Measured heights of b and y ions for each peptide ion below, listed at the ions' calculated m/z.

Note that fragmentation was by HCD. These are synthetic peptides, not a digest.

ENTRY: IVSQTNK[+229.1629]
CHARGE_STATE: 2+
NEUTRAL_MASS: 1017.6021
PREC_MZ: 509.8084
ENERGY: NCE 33
# m/z (Th) | Abund | assignment
591.366 | 1000 | y3
806.457 | 950 | y5
490.319 | 490 | y2
213.160 | 470 | b2
376.276 | 290 | y1
719.425 | 140 | y4
403.732 | 110 | y5(2+)
300.192 | 80 | b3
360.216 | 70 | y4(2+)
$$$$

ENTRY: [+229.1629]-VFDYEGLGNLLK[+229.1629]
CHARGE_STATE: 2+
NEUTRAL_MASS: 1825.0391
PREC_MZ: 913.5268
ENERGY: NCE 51
# m/z (Th) | Abund | assignment
591.334 | 1000 | b3
329.239 | 790 | b1
376.276 | 340 | y1
476.307 | 210 | b2
489.360 | 110 | y2
754.397 | 110 | b4
883.440 | 90 | b5
940.461 | 90 | b6
602.444 | 30 | y3
773.508 | 10 | y5
1053.545 | 10 | b7
$$$$

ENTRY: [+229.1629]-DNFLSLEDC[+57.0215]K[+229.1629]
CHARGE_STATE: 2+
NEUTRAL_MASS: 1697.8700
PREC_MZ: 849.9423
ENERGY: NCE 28
# m/z (Th) | Abund | assignment
536.306 | 1000 | y2
1163.578 | 660 | b8
719.393 | 320 | b4
980.492 | 290 | y6
606.308 | 280 | b3
345.197 | 260 | b1
651.333 | 240 | y3
1093.576 | 200 | y7
780.376 | 170 | y4
806.425 | 170 | b5
1048.551 | 170 | b7
376.276 | 160 | y1
919.509 | 140 | b6
893.460 | 130 | y5
1354.687 | 130 | y9
459.240 | 110 | b2
1240.645 | 70 | y8
1323.609 | 50 | b9
$$$$

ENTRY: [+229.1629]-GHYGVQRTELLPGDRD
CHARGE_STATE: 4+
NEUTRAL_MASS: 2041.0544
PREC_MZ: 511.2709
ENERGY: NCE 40
# m/z (Th) | Abund | assignment
629.331 | 1000 | b9(2+)
559.247 | 880 | y5
424.251 | 540 | b2
462.194 | 360 | y4
290.146 | 250 | y2
280.127 | 240 | y5(2+)
685.873 | 200 | b10(2+)
419.889 | 180 | b9(3+)
287.192 | 170 | b1
728.381 | 160 | y13(2+)
322.671 | 110 | b4(2+)
212.629 | 100 | b2(2+)
514.285 | 70 | b7(2+)
644.335 | 60 | b4
294.161 | 50 | b3(2+)
564.809 | 50 | b8(2+)
650.336 | 40 | y11(2+)
743.404 | 40 | b5
405.173 | 30 | y3
436.235 | 30 | b6(2+)
587.314 | 30 | b3
699.870 | 30 | y12(2+)
785.415 | 30 | y7
809.913 | 30 | y14(2+)
343.193 | 20 | b7(3+)
376.875 | 20 | b8(3+)
742.415 | 20 | b11(2+)
871.462 | 20 | b6
1015.505 | 20 | y9
372.206 | 10 | b5(2+)
457.584 | 10 | b10(3+)
$$$$

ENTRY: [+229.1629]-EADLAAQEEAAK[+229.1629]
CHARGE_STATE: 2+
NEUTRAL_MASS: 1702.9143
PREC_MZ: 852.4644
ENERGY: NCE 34
# m/z (Th) | Abund | assignment
545.277 | 1000 | b3
376.276 | 430 | y1
729.398 | 370 | b5
359.213 | 340 | b1
658.361 | 310 | b4
518.350 | 290 | y3
447.313 | 270 | y2
800.435 | 210 | b6
1159.652 | 200 | y9
647.393 | 190 | y4
975.531 | 190 | y7
430.250 | 170 | b2
776.435 | 150 | y5
1046.568 | 150 | y8
904.494 | 120 | y6
928.494 | 120 | b7
1186.579 | 110 | b9
1057.536 | 100 | b8
1257.616 | 80 | b10
1345.716 | 70 | y11
1274.679 | 50 | y10
1328.653 | 50 | b11
$$$$

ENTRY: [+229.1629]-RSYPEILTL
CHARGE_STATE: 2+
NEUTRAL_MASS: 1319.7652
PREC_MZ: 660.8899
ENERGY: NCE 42
# m/z (Th) | Abund | assignment
431.735 | 1000 | b5(2+)
862.462 | 390 | b5
488.277 | 190 | b6(2+)
233.150 | 180 | y2
367.213 | 90 | b4(2+)
975.546 | 70 | b6
132.102 | 60 | y1
544.819 | 60 | b7(2+)
386.271 | 50 | b1
473.303 | 30 | b2
636.367 | 30 | b3
733.419 | 10 | b4
1088.630 | 10 | b7
$$$$

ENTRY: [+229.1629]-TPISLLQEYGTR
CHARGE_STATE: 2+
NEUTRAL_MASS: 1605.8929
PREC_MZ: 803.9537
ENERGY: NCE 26
# m/z (Th) | Abund | assignment
331.218 | 1000 | b1
1276.690 | 800 | y11
496.251 | 230 | y4
1111.656 | 150 | b8
638.848 | 90 | y11(2+)
1066.553 | 90 | y9
175.119 | 80 | y1
741.471 | 80 | b5
541.355 | 60 | b3
628.387 | 60 | b4
854.555 | 60 | b6
866.437 | 60 | y7
753.353 | 50 | y6
982.613 | 40 | b7
1274.719 | 40 | b9
625.294 | 30 | y5
979.521 | 30 | y8
1179.637 | 30 | y10
333.188 | 20 | y3
$$$$

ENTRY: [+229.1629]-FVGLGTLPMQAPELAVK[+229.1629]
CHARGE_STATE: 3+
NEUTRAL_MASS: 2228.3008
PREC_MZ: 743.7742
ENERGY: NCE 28
# m/z (Th) | Abund | assignment
885.561 | 1000 | y6
917.566 | 940 | b7
443.284 | 510 | y6(2+)
546.381 | 340 | y3
475.344 | 320 | y2
1344.755 | 280 | b11
376.276 | 270 | y1
656.878 | 230 | y10(2+)
804.482 | 210 | b6
659.465 | 160 | y4
956.598 | 130 | y7
1273.718 | 100 | b10
478.803 | 90 | y7(2+)
1145.659 | 80 | b9
646.413 | 60 | b4
788.508 | 60 | y5
1312.750 | 60 | y10
703.434 | 40 | b5
1084.656 | 40 | y8
1215.697 | 30 | y9
542.832 | 20 | y8(2+)
713.420 | 20 | y11(2+)
$$$$

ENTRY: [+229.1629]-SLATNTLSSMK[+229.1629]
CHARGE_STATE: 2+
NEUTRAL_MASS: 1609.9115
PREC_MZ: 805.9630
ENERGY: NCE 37
# m/z (Th) | Abund | assignment
376.276 | 1000 | y1
317.202 | 410 | b1
430.286 | 360 | b2
716.414 | 340 | b5
501.323 | 300 | b3
602.371 | 260 | b4
681.380 | 240 | y4
817.462 | 240 | b6
594.348 | 170 | y3
507.316 | 150 | y2
794.464 | 110 | y5
895.512 | 100 | y6
1110.603 | 80 | y8
1009.555 | 70 | y7
1181.640 | 70 | y9
930.546 | 60 | b7
1017.578 | 50 | b8
1104.610 | 40 | b9
1294.724 | 30 | y10
$$$$

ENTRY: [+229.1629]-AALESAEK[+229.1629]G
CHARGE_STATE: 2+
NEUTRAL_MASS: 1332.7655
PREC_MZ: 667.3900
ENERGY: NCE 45
# m/z (Th) | Abund | assignment
372.244 | 1000 | b2
301.207 | 900 | b1
614.371 | 430 | b4
485.328 | 410 | b3
701.403 | 350 | b5
433.297 | 330 | y2
562.340 | 230 | y3
720.409 | 230 | y5
633.377 | 140 | y4
772.440 | 110 | b6
901.483 | 110 | b7
849.452 | 70 | y6
962.536 | 70 | y7
$$$$